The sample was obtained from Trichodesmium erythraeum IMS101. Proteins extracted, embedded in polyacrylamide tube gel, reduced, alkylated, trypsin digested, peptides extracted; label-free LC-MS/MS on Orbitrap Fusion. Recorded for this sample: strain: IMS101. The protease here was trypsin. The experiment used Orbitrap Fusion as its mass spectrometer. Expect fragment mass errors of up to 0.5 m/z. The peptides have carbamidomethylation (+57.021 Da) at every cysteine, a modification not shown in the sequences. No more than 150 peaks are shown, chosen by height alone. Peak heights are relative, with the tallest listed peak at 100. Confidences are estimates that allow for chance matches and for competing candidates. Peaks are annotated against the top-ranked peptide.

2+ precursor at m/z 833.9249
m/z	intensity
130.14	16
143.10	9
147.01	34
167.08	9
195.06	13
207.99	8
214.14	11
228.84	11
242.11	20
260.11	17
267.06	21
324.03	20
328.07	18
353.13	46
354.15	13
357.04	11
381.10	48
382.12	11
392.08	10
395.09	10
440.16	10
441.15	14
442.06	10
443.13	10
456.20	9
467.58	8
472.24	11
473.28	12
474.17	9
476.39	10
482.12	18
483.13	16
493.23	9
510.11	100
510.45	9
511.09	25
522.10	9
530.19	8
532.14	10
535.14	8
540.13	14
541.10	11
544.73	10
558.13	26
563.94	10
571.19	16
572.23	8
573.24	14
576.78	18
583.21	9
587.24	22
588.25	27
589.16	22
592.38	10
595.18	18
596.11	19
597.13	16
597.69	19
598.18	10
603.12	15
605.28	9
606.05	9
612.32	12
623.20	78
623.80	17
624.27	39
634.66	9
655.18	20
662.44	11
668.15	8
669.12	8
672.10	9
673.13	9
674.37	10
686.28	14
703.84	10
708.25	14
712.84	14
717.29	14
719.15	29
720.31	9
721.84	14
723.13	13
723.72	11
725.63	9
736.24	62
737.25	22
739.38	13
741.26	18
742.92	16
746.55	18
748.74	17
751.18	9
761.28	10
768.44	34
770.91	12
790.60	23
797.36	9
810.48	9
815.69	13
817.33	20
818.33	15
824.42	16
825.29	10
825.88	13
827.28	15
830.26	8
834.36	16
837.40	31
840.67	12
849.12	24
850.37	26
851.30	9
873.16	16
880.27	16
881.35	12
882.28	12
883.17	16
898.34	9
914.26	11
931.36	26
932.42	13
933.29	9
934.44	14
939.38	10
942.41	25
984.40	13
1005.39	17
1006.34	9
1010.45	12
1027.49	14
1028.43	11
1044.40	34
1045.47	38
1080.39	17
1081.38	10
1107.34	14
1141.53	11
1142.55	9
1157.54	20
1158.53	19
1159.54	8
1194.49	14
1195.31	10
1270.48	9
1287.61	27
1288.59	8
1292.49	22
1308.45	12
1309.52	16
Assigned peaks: 147.01 [y1 +K], 260.11 [y2 +I], 473.28 [y4 +NV], 587.24 [y5 +N], 817.33 [y7 +TE], 931.36 [y8 +N], 1044.40 [y9 +L], 1157.54 [y10 +L], 381.10 [b4], 510.11 [b5 +E], 623.20 [b6 +L], 736.24 [b7 +L], 850.37 [b8 +N], 1080.39 [b10 +TE], 1194.49 [b11 +N], 1308.45 [b12 +N], 242.11 [y2-H2O], 456.20 [y4-NH3], 1027.49 [y9-NH3], 353.13 [a4], 482.12 [a5], 595.18 [a6], 382.12 [b4 isotope], 737.25 [b7 isotope], 851.30 [b8 isotope], 932.42 [y8 isotope], 1028.43 [y9-NH3 isotope], 1081.38 [b10 isotope], 1195.31 [b11 isotope]
Best match: DAGHELLNTENNVIK
P(correct): 99%
PTMs: none; Molecular formula: C70H115N21O26; Theoretical neutral mass: 1665.8322 Da; Bonds covered: 10 of 14; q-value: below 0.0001; Protein: Uncharacterized protein (Tery_4957, Q10V53); Organism: Trichodesmium erythraeum; Neutral mass: 1665.835 Da